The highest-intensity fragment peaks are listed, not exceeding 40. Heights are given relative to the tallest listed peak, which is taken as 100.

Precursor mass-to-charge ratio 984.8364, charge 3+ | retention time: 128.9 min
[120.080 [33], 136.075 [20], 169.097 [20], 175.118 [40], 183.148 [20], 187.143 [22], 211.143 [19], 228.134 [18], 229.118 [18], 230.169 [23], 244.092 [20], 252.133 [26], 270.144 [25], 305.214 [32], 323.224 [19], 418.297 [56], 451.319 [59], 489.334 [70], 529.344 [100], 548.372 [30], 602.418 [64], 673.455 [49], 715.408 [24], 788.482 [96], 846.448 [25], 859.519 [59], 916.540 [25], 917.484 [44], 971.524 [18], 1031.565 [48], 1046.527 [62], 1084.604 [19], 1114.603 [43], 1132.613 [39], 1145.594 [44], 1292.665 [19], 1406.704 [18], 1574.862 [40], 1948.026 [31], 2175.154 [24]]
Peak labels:
  175.118 y1
  529.344 y5
  715.408 y7
  846.448 y8
  917.484 y9
  1046.527 y10
  1145.594 y11
  1292.665 y12
  1406.704 y13
  418.297 b1
  489.334 b2
  602.418 b3
  673.455 b4
  788.482 b5
  859.519 b6
  916.540 b7
  1031.565 b8
  1132.613 b9
  1114.603 b9-H2O
  229.118 int VE
  244.092 int DAG
  120.080 immonium F
  305.214 intact tag
Peptide: (tmtpro)-LALADAGDTVEDANFVEAMADAGILR
Posterior probability: 0.99
PTMs: a TMTpro tag on the N-terminus | Molecular formula: C121[13C]7H207N31[15N]2O44S | Share of listed intensity explained: 70% | Source protein: Leucine--tRNA ligase, cytoplasmic (Lars1, Q8BMJ2)

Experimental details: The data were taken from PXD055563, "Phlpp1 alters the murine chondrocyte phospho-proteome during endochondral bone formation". The origin of the sample is Mus musculus. Experimental condition: material: chondrocytes; extract: total protein (unenriched); fraction: 09. Digestion: trypsin. The instrument in this experiment was Orbitrap Fusion Lumos.